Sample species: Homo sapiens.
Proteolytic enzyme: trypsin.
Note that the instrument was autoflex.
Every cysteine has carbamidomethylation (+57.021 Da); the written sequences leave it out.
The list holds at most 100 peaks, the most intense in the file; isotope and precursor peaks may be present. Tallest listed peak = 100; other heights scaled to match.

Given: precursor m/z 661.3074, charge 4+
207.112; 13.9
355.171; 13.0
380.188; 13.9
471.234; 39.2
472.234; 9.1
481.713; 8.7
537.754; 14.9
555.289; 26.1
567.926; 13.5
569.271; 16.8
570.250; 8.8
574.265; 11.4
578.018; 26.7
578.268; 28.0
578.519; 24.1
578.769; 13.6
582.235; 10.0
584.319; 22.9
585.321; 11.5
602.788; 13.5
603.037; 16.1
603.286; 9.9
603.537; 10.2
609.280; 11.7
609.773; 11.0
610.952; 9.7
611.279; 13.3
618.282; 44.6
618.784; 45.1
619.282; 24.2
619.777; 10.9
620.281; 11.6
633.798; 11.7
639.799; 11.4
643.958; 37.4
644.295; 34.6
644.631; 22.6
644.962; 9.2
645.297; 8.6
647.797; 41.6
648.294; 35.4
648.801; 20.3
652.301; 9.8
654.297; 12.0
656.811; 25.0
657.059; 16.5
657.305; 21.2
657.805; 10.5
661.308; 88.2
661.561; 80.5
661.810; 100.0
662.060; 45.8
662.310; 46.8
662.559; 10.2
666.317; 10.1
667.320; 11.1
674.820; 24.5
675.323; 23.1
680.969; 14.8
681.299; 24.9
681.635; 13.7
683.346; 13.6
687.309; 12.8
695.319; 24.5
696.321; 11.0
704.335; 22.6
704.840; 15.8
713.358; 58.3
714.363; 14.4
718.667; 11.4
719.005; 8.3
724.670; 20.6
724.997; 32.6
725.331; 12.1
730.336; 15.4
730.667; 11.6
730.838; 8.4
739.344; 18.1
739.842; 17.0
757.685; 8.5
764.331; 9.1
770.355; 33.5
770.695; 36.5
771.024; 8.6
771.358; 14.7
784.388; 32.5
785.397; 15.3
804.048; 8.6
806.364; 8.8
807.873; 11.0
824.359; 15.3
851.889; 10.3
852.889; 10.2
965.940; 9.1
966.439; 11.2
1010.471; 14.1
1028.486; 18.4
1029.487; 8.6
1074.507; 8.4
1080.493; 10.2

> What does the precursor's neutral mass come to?
Computed: 2641.200 Da. Method: (m/z − 1.00728) × 4.

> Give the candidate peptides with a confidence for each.
1. SFVHLEPMSHELPCGHTQTVQAH - very high, 99%

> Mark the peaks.
y3 (355.171) | y5 (555.289) | y6 (683.346) | y7 (784.388) | y11(2+) (618.282) | y12(2+) (674.820) | y13(2+) (739.344) | y14(2+) (807.873) | y15(3+) (567.926) | y17(3+) (643.958) | y19(3+) (724.670) | y20(3+) (770.355) | y20(4+) (578.018) | y21(4+) (602.788) | b4 (471.234) | b5 (584.319) | b6 (713.358) | b9 (1028.486) | b11(2+) (647.797) | b12(2+) (704.335) | b19(3+) (730.336) | y6-NH3 (666.317) | y11-H2O(2+) (609.280) | y11-NH3(2+) (609.773) | b9-H2O (1010.471) | b10-H2O(2+) (574.265) | a2 (207.112) | precursor-H2O(4+) (656.811) | precursor-NH3(4+) (657.059) | precursor(4+) (661.308) | PMSHE internal (582.235) | PMSHEL internal (695.319) | b4 isotope (472.234) | y20(4+) isotope (578.268) | y20(4+) 2nd isotope (578.519) | y20(4+) 3rd isotope (578.769) | b5 isotope (585.321) | y21(4+) isotope (603.037) | y21(4+) 2nd isotope (603.286) | y21(4+) 3rd isotope (603.537) | y11(2+) isotope (618.784) | y11(2+) 2nd isotope (619.282) | y17(3+) isotope (644.295) | y17(3+) 2nd isotope (644.631) | y17(3+) 3rd isotope (644.962) | b11(2+) isotope (648.294) | b11(2+) 2nd isotope (648.801) | precursor-NH3(4+) isotope (657.305) | precursor(4+) isotope (661.561) | precursor(4+) 2nd isotope (661.810) | precursor(4+) 3rd isotope (662.060) | y12(2+) isotope (675.323) | PMSHEL internal isotope (696.321) | b12(2+) isotope (704.840) | b6 isotope (714.363) | b19(3+) isotope (730.667) | y13(2+) isotope (739.842) | y20(3+) isotope (770.695) | y20(3+) 2nd isotope (771.024) | y20(3+) 3rd isotope (771.358) | y7 isotope (785.397) | b9 isotope (1029.487)